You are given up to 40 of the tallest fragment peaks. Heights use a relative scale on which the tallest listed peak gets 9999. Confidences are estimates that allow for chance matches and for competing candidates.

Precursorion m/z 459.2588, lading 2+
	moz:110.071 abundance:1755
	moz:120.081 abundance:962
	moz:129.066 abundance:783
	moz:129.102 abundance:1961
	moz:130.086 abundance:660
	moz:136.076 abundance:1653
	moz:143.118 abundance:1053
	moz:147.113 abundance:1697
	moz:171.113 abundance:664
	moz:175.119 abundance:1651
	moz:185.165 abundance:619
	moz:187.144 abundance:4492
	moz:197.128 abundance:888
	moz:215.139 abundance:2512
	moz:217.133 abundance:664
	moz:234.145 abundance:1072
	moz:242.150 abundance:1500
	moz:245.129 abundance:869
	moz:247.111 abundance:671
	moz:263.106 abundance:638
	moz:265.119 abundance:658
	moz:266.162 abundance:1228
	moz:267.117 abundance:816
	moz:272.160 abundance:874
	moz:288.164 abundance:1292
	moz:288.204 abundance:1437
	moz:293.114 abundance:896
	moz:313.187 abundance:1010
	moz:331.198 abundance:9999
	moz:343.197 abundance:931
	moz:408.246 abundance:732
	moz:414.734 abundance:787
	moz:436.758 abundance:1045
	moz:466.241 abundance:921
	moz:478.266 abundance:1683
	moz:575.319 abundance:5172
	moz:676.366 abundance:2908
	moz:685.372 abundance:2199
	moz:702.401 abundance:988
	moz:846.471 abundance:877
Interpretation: AGLTPFPSK
Reliability: very strong
Competing matches: -
Modifications: none
Chemical formula: C43H68N10O12
Monoisotopic mass: 916.5018 Da
Mass error: +1.3 ppm
Share of listed intensity explained: 72%
Cleavages seen: 8 of 8
Taxon: Dehalobacter restrictus
Labelled peaks: 120.081 [Imm-F] | 129.066 [b2] | 129.102 [y1-H2O] | 130.086 [y1-NH3] | 143.118 [int(GL-CO)] | 147.113 [y1] | 171.113 [int(GL)] | 187.144 [int(LT-CO)] | 197.128 [int(LT-H2O)] | 215.139 [int(LT)] | 217.133 [int(PF-CO)] | 234.145 [y2] | 242.150 [b3] | 245.129 [int(PF)] | 272.160 [int(GLT)] | 288.164 [y5++] | 313.187 [y3-H2O] | 331.198 [y3] | 343.197 [b4] | 414.734 [y8-H2O++] | 478.266 [y4] | 575.319 [y5] | 676.366 [y6] | 846.471 [y8]

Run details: In terms of species, the sample is from Dehalobacter restrictus. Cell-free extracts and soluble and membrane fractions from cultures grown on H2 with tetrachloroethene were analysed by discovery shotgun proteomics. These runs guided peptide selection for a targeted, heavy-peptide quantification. Enzymatic digestion was performed using trypsin. For these measurements the instrument was Orbitrap Exploris 480 and fragmentation was done by HCD.